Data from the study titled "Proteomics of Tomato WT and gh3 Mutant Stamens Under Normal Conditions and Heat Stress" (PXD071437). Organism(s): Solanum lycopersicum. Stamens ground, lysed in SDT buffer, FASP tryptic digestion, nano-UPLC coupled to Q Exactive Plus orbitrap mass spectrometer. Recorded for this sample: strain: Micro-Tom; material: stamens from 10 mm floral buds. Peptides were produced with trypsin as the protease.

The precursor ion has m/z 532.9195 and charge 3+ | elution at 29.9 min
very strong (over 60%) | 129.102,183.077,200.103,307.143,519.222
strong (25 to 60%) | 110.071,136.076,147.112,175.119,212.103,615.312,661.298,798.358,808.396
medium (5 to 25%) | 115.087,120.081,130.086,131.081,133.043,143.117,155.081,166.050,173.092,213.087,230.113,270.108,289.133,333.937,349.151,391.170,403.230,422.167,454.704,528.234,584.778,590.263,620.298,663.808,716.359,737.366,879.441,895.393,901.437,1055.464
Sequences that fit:
1. AQASALEQHAAPDC[Carbamidomethyl]K | 99%
Calculated monoisotopic mass: 1595.7362 Da
Precursor mass error: +0.3 ppm
Bond coverage: 12 of 14
Protein: Malate dehydrogenase (cMDH, Q645N0)
Peak assignments: 147.112: y1, 307.143: y2, 422.167: y3, 519.222: y4, 590.263: y5, 661.298: y6, 798.358: y7, 1055.464: y9, 528.234: y9(2+), 584.778: y10(2+), 620.298: y11(2+), 663.808: y12(2+), 200.103: b2, 129.102: y1-H2O, 130.086: y1-NH3, 289.133: y2-H2O, 391.170: y7-NH3(2+), 454.704: y8-H2O(2+), 183.077: b2-NH3, 212.103: internal-ASA-H2O, 213.087: internal-PD, 230.113: internal-ASA, 110.071: immonium H, 133.043: immonium C(cam)